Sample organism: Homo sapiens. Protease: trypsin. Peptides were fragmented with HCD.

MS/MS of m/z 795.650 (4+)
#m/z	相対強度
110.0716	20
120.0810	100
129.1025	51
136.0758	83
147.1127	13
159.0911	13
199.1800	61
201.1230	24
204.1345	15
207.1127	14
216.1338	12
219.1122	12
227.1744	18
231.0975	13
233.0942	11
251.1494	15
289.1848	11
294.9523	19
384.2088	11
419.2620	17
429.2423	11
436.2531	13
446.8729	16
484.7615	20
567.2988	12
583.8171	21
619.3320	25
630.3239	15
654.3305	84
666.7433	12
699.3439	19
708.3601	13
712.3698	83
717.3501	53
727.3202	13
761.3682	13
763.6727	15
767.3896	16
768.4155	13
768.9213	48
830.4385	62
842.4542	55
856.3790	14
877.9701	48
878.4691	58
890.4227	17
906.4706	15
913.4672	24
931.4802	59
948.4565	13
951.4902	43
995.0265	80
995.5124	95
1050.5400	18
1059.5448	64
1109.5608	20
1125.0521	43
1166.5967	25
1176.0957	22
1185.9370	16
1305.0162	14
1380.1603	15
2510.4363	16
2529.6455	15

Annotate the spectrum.
120.0810 Imm-F, 129.1025 y1-18, 136.0758 Imm-Y, 147.1127 y1, 159.0911 Imm-W, 201.1230 internal LS, 204.1345 y2, 216.1338 internal SK, 219.1122 internal FA, 233.0942 internal TM, 419.2620 y4, 583.8171 y12(2+), 619.3320 y13(2+), 630.3239 b6, 699.3439 b7-18, 712.3698 y14(2+), 717.3501 b7, 768.9213 y15(2+), 830.4385 b8, 842.4542 y16(2+), 877.9701 y17(2+), 878.4691 y9-18, 913.4672 b9-18, 931.4802 b9, 951.4902 y18(2+), 995.0265 y19(2+), 1050.5400 y20-18(2+), 1059.5448 y20(2+), 1125.0521 y21(2+), 1166.5967 y22-18(2+)

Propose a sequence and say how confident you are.
DRLSASSLTMESFAFLWAGGRASYGVSKGK
Posterior probability: 0.99

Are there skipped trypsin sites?
3 missed: after R2, R21 and K28.

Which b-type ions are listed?
b6, b7, b8 and b9.

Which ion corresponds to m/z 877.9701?
m/z 877.9701, ion y17(2+), the last 17 residues (AFLWAGGRASYGVSKGK), charge 2+.

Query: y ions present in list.
y1, y2, y4, y12, y13, y14, y15, y16, y17, y18, y19, y20 and y21.